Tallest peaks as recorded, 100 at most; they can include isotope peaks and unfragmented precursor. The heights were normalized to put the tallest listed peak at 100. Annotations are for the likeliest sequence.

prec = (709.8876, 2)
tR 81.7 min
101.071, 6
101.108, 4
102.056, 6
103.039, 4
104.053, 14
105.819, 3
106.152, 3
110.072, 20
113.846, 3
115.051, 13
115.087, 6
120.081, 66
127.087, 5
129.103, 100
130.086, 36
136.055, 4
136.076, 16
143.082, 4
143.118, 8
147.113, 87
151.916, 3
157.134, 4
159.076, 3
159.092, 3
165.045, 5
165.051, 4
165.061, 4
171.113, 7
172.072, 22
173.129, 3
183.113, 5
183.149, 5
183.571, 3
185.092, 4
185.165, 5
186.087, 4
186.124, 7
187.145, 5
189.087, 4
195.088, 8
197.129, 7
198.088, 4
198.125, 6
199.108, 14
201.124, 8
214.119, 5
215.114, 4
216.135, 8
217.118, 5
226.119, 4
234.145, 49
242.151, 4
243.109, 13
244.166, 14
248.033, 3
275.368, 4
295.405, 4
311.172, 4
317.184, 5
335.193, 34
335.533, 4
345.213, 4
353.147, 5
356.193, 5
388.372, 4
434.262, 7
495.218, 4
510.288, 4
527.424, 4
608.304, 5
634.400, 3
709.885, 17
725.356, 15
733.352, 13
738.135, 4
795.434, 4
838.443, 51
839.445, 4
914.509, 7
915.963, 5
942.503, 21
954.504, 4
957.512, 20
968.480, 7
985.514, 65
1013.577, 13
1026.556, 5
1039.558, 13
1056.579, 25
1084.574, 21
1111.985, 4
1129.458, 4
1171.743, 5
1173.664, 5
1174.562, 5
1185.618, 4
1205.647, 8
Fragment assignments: y1 = 147.113; y2 = 234.145; y3 = 335.193; y4 = 434.262; y10 = 1205.647; b1 = 115.051; b2 = 214.119; b3 = 311.172; b6 = 725.356; b7 = 838.443; b8 = 985.514; b9 = 1084.574; b10 = 1185.618; y1-H2O = 129.103; y1-NH3 = 130.086; y2-H2O = 216.135; y2-NH3 = 217.118; y3-H2O = 317.184; b8-NH3 = 968.480; a2 = 186.124; a8 = 957.512; a9 = 1056.579; precursor^2 = 709.885; int. VT-CO = 173.129; int. VT-H2O = 183.113; int. TS = 189.087; int. VP = 197.129; int. VT = 201.124; imm K = 101.108; imm E = 102.056; imm F = 120.081; b7 M+1 = 839.445
Rank 1: (+43.01)-AVPREELFVTSK
Conf.: 90%
Mods: carbamylation on the N-terminus
Chemical formula: C63H103N17O20
Theoretical neutral mass: 1417.7565 Da
Cleavages seen: 9 of 11
Observed mass: 1417.761 Da
Residues the ladder does not order: R4-E6

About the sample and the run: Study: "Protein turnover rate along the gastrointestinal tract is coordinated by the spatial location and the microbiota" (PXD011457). The sample under study is from Mus musculus. Conditions of this sample: fraction: SAX fraction pH 11. Digestion was done with trypsin. Fragmentation was carried out by HCD.